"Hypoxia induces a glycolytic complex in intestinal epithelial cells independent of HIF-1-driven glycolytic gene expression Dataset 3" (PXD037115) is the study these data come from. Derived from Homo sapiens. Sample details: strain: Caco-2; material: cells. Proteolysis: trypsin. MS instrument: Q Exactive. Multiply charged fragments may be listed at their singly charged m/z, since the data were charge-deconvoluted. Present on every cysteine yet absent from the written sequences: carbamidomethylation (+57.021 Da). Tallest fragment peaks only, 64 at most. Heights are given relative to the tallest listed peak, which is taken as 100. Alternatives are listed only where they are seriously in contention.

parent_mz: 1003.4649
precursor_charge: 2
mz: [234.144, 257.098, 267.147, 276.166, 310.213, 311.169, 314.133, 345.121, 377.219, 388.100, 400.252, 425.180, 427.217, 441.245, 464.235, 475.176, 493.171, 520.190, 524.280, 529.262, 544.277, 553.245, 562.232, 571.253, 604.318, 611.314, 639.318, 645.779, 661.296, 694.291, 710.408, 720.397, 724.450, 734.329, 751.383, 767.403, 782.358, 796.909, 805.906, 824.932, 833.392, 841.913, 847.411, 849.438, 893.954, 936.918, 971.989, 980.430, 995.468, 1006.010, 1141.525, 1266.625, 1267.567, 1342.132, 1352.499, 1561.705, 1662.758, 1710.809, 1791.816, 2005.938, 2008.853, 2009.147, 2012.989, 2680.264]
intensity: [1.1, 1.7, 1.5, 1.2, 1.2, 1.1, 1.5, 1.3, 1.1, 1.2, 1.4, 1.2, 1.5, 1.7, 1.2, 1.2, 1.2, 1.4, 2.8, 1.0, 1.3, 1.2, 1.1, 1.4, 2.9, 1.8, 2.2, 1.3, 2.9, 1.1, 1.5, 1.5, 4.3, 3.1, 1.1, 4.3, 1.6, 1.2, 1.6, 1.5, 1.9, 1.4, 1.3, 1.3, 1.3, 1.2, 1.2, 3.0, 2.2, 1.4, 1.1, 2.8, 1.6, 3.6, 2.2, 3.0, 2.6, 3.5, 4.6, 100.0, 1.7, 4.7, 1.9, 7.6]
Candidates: {"LTETCFLDCVKDFTTR": 0.90}
Calculated mass: 2004.9285 Da
Error: -6.6 ppm
Intensity explained: 60%
Cleavages seen: 10 of 15
Protein match: Mitochondrial import inner membrane translocase subunit Tim9 (TIMM9, Q9Y5J7)
Position in protein: 24-39
Organism: Homo sapiens
Measured neutral mass: 2004.915 Da
Residues whose order the peaks leave open: L1-T2, C5-L7, C9-V10, T15-R16
Annotated peaks:
ion	m/z
y_2	276.166
y_3	377.219
y_4	524.280
y_5	639.318
y_6	767.403
y_9	1141.525
y_12	1561.705
y_13	1662.758
y_14	1791.816
b_8	980.430
y_7-NH3	849.438
b_4-H2O	427.217
b_6-H2O	734.329
b_7-H2O	847.411
p	2005.938